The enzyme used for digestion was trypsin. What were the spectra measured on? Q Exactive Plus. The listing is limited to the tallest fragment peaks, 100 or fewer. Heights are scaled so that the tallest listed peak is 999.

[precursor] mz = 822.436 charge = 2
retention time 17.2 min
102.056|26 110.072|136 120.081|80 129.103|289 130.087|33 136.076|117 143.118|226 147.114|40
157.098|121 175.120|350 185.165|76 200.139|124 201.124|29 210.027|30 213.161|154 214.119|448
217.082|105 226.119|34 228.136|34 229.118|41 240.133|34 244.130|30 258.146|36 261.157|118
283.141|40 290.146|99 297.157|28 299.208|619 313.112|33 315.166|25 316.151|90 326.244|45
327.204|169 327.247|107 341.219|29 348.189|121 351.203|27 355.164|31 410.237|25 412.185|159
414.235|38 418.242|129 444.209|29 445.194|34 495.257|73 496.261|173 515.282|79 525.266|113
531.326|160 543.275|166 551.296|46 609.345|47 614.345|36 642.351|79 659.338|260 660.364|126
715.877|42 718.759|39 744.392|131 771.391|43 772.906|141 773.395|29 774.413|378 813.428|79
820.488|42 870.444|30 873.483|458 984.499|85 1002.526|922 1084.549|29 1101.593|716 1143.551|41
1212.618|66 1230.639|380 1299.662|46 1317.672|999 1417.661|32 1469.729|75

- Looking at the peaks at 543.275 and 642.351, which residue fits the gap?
  The two peaks differ by 99.076; this matches valine (V), residue mass 99.068.

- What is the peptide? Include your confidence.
  VGGISEVEVNEIKDR
Confidence in the match: secure, 99%

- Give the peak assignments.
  {"1317.67": "y11", "1002.53": "y8", "1101.59": "y9", "299.21": "a4", "873.48": "y7", "214.12": "b3", "1230.64": "y10", "774.41": "y6", "175.12": "y1", "129.10": "a2", "659.34": "y11^2", "327.20": "b4", "543.28": "b6", "531.33": "y4", "772.91": "y14^2", "744.39": "y13^2", "418.24": "y3", "660.36": "y5", "157.10": "b2", "525.27": "b6-H2O", "217.08": "int SE", "290.15": "y2", "316.15": "int SEV", "984.50": "b10", "813.43": "prec-H2O^2", "515.28": "a6", "642.35": "b7", "1212.62": "y10-H2O", "1299.66": "y11-H2O", "551.30": "y9^2", "771.39": "b8", "715.88": "y12^2", "229.12": "int EV", "414.24": "b5", "258.15": "int GIS", "445.19": "int SEVE", "240.13": "int GIS-H2O", "228.14": "int GGI", "244.13": "int KD", "201.12": "int IS", "102.06": "imm. E", "315.17": "int GGIS"}

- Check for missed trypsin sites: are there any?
  The number of missed sites is 1: after K13.

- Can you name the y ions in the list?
  y1, y2, y3, y4, y5, y6, y7, y8, y9, y10, y11, y12, y13 and y14.

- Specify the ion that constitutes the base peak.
  m/z 1317.672 is y11: the last 11 residues (SEVEVNEIKDR), charge 1+.

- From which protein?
  Heat shock protein 60 (PF3D7_1015600, Q8IJN9), residues 411 to 425.